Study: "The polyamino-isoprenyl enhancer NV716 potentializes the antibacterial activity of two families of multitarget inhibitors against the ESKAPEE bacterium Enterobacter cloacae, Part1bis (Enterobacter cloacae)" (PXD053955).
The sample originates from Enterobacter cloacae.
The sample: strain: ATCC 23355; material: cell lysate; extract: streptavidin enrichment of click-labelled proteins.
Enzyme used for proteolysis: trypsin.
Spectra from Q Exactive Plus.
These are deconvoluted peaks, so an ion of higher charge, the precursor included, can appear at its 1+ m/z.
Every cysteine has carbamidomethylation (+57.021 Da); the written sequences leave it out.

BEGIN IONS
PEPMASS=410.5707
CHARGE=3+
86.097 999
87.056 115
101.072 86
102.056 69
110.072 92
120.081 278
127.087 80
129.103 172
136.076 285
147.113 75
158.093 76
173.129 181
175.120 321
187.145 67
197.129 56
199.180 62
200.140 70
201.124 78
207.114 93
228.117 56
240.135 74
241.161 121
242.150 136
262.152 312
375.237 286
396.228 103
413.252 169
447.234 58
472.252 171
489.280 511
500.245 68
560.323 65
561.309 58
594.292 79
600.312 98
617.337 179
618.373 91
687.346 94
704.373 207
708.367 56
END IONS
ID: IQK[+43.0058]ISGANLSR
Match probability: 90%
Runners-up: nothing close
Formula: C51H92N18O17; Bonds covered: 8 of 10; Precursor neutral mass: 1228.690 Da
Fragment assignments: 86.097 imm(L/I), 87.056 imm(N), 101.072 imm(Q), 158.093 y1-17, 173.129 IS-28 internal, 175.120 y1, 201.124 IS internal, 242.150 b2, 262.152 y2, 375.237 y3, 396.228 b3-17, 413.252 b3, 472.252 y4-17, 489.280 y4, 600.312 y6-17, 617.337 y6, 687.346 y7-17, 704.373 y7